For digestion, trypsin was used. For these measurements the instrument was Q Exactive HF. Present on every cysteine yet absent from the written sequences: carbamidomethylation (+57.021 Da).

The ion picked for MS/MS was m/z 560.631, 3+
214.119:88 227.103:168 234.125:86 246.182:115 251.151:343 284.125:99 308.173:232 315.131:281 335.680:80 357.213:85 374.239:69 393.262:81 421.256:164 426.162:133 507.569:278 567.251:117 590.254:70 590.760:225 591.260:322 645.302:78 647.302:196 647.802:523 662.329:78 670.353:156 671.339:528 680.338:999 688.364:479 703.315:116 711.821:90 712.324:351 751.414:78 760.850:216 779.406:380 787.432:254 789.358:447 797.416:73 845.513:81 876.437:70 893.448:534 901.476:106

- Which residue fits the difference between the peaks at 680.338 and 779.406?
  Delta = 99.068; match: valine (V) (residue mass 99.068).

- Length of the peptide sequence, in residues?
  16 residues in total.

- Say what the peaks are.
  214.119,int. VN
246.182,y2
251.151,b2
308.173,b3
315.131,int. QGE
335.680,y6-H2O 2+
357.213,y3-NH3
374.239,y3
393.262,a4
421.256,b4
662.329,b7-H2O
670.353,y6-H2O
671.339,y6-NH3
680.338,b7
688.364,y6
751.414,a8
779.406,b8
787.432,y7
893.448,b9
901.476,y8

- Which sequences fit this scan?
  1) LHGISGDVNVQGEQVK [99%]

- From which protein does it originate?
  Fructose-1,6-bisphosphatase isozyme 2 (LOC113510666, A0A6J1W9W1), residues 59 to 74.

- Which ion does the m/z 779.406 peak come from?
  The peak at m/z 779.406 is b8: the first 8 residues (LHGISGDV), charge 1+.